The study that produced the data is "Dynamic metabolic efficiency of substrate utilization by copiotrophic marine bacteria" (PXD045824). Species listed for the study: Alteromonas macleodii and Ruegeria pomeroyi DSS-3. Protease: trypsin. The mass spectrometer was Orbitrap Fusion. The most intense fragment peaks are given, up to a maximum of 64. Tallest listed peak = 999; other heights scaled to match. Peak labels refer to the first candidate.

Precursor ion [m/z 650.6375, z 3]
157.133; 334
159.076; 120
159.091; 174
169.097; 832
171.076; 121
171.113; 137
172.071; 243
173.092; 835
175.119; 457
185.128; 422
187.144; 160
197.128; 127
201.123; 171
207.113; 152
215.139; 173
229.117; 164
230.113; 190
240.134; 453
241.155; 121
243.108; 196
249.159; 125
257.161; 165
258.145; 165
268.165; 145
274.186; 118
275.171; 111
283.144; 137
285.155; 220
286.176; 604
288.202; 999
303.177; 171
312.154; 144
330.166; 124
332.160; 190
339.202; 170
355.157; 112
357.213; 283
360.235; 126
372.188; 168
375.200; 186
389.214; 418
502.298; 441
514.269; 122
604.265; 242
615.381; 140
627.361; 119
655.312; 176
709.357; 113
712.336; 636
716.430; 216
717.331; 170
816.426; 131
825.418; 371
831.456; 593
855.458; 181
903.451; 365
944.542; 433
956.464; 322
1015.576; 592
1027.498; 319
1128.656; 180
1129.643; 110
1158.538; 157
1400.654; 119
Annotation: 169.097 is b2 | 172.071 is int(GGG) | 175.119 is y1 | 240.134 is b3 | 243.108 is int(GGGA) | 288.202 is y2 | 332.160 is int(PAY) | 655.312 is y5 | 712.336 is y6 | 825.418 is y7 | 956.464 is y8 | 1027.498 is y9 | 1158.538 is y10
Potential peptides:
  APAYFGGGAMAMIGHDDLR: 0.99
Modified residues: none; Formula: C85H128N24O25S2; Theoretical neutral mass: 1948.8924 Da; Mass error: -0.9 ppm; Explained intensity: 32%; Bonds covered: 10 of 18; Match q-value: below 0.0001; From protein: Monooxygenase family protein (SPO0105, Q5LWR0); Residues: 187-205; Precursor neutral mass: 1948.891 Da; Order taken from the database: A1-P2, Y4-A9, H15-D17
Probably mixed in: TAIALDTILNQK [z=2] - 173.092 is b2 | 275.171 is y2 | 286.176 is b3 | 357.213 is b4 | 389.214 is y3 | 502.298 is y4 | 615.381 is y5 | 716.430 is y6 | 831.456 is y7 | 944.542 is y8 | 1015.576 is y9 | 1128.656 is y10